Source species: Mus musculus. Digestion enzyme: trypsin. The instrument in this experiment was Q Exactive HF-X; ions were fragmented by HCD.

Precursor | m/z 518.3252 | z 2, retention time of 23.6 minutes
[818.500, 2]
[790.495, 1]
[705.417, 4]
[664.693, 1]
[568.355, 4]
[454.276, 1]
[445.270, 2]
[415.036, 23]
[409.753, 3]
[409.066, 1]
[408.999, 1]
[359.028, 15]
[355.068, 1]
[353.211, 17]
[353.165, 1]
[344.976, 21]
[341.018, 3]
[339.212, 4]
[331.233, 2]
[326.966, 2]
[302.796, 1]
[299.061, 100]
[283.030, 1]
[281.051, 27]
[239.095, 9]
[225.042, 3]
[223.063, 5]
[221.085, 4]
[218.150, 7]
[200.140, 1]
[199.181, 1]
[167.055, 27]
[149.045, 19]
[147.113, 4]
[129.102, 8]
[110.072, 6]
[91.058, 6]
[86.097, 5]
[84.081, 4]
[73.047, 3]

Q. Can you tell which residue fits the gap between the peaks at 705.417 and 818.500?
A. They sit 113.083 apart, and that matches leucine or isoleucine (L/I) (residue mass 113.084).

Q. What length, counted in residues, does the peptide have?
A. Number of residues: 9.

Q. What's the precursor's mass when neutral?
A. That works out to 1034.636 Da: (m/z − 1.00728) × 2.

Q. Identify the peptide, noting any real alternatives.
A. NRALLHIAK
P(correct): 98%
Other candidates: none

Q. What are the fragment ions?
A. 84.081 immonium K-NH3, 86.097 immonium L/I, 110.072 immonium H, 129.102 y1-H2O, 147.113 y1, 200.140 y2-H2O, 218.150 y2, 331.233 y3, 353.211 b6 2+, 409.753 b7 2+, 445.270 b8 2+, 568.355 b5, 705.417 b6, 818.500 b7

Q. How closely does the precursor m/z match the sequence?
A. The expected m/z is 518.3247, making the error +0.9 ppm.

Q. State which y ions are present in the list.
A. y1, y2 and y3.

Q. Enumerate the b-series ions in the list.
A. b5, b6, b7 and b8.

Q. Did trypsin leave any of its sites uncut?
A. 1 altogether: after R2.